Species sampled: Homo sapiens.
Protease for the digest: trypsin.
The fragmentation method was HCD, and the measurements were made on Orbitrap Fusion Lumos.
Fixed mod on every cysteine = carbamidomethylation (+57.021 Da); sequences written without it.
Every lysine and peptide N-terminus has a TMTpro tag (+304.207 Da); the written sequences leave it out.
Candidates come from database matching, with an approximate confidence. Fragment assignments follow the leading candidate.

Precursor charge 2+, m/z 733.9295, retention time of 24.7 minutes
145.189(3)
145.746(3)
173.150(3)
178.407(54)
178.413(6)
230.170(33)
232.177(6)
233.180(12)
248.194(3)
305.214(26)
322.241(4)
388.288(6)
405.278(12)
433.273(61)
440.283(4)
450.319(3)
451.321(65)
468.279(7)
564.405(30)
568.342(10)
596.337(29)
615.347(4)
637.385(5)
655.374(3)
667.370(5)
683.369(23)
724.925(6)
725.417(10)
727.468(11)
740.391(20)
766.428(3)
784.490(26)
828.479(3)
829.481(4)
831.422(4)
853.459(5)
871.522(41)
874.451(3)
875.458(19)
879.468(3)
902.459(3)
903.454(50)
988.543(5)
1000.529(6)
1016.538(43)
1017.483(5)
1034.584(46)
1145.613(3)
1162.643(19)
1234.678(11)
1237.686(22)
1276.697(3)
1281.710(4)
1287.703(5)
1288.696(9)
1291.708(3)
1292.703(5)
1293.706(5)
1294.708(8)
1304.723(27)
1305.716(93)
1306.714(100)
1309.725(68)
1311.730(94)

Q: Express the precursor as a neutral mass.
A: Subtract 1.00728 from the m/z and multiply the result by 2: 1465.844 Da.

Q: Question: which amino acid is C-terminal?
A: Lysine (K)

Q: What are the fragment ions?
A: 451.32 -> y_1, 564.41 -> y_2, 727.47 -> y_3, 784.49 -> y_4, 871.52 -> y_5, 1034.58 -> y_6, 433.27 -> b_1, 596.34 -> b_2, 683.37 -> b_3, 740.39 -> b_4, 903.45 -> b_5, 1016.54 -> b_6, 405.28 -> a_1, 568.34 -> a_2, 655.37 -> a_3, 875.46 -> a_5, 988.54 -> a_6, 724.93 -> precursor-H2O 2+, 725.42 -> precursor-NH3 2+, 305.21 -> intact tag

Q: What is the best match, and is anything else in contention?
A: QYSGYLK (prob. 0.99)

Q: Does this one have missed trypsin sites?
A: No missed sites.